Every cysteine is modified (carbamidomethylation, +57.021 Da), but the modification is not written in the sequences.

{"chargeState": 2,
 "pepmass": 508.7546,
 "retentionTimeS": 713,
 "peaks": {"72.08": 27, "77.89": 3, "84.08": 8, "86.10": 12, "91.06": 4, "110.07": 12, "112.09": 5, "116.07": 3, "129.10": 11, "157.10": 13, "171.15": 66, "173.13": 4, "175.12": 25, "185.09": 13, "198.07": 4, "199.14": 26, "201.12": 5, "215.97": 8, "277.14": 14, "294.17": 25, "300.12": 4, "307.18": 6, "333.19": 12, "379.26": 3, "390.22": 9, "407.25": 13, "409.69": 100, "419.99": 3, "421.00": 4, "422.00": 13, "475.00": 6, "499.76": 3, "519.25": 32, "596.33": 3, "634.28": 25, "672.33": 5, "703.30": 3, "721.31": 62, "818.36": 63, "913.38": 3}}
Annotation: immonium V 72.08 | immonium R-17 112.09 | internal PS-28 157.10 | a2 171.15 | y1 175.12 | internal PS 185.09 | b2 199.14 | internal PSD 300.12 | y3 333.19 | y8(2+) 409.69 | y5 519.25 | y6 634.28 | y7-18 703.30 | y7 721.31 | y8 818.36
Peptide candidates:
1) VVPSDGEGTR, 0.99
Modifications: none | Formula: C41H69N13O17 | Calculated monoisotopic mass: 1015.4934 Da | Matched intensity: 72% | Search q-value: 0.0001 | From protein: Uncharacterized protein (FRAAL1578, Q0RQE2) | Residues: 42-51 | Order not shown by the fragments: G6-E7, G8-T9

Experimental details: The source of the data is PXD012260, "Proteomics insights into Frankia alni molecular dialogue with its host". Origin (species): Frankia alni ACN14a. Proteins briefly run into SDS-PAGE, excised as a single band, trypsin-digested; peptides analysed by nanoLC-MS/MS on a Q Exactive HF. The sample: strain: ACN14a. Protease: trypsin.